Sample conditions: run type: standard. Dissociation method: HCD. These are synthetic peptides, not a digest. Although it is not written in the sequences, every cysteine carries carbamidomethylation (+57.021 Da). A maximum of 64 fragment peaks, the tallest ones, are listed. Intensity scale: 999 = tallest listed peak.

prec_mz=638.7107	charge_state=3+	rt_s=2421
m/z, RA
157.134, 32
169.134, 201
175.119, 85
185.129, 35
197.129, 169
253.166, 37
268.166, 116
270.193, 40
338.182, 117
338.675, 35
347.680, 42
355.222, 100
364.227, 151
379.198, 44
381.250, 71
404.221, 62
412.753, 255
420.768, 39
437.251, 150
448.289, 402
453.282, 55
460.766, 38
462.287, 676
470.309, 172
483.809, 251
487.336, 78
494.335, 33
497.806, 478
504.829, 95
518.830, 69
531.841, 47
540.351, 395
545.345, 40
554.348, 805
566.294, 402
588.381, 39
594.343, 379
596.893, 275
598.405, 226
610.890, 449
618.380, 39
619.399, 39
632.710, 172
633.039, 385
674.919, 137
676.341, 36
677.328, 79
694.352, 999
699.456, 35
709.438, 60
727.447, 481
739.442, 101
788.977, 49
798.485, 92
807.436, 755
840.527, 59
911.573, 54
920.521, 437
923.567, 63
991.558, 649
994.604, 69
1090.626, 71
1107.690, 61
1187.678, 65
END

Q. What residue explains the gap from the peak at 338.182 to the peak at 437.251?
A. The gap is 99.069, which matches valine (V), residue mass 99.068.

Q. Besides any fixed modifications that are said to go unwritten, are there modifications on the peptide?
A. No reportable modification.

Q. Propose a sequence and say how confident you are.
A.
1) IRSIKEPVALLQEVYR - confident

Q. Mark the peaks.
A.
mz,ion
157.134,internal AL-CO
169.134,internal PV-CO
175.119,y(1)
185.129,internal AL
197.129,internal PV
253.166,b(2)-NH3
268.166,internal PVA
270.193,b(2)
338.182,y(2)
338.675,y(5)-H2O 2+
347.680,y(5) 2+
355.222,b(6)-H2O 2+
364.227,b(6) 2+
381.250,internal PVAL
404.221,y(6) 2+
412.753,b(7) 2+
437.251,y(3)
453.282,b(4)-NH3
460.766,y(7) 2+
462.287,b(8) 2+
470.309,b(4)
494.335,internal PVALL
497.806,b(9) 2+
545.345,b(10)-H2O 2+
554.348,b(10) 2+
566.294,y(4)
594.343,y(10) 2+
598.405,b(5)
610.890,b(11) 2+
632.710,precursor-H2O 3+
633.039,precursor-NH3 3+
674.919,b(12) 2+
676.341,y(5)-H2O
677.328,y(5)-NH3
694.352,y(5)
699.456,a(6)
709.438,b(6)-H2O
727.447,b(6)
739.442,b(13) 2+
788.977,b(14) 2+
807.436,y(6)
920.521,y(7)
923.567,b(8)
991.558,y(8)
994.604,b(9)
1090.626,y(9)
1107.690,b(10)
1187.678,y(10)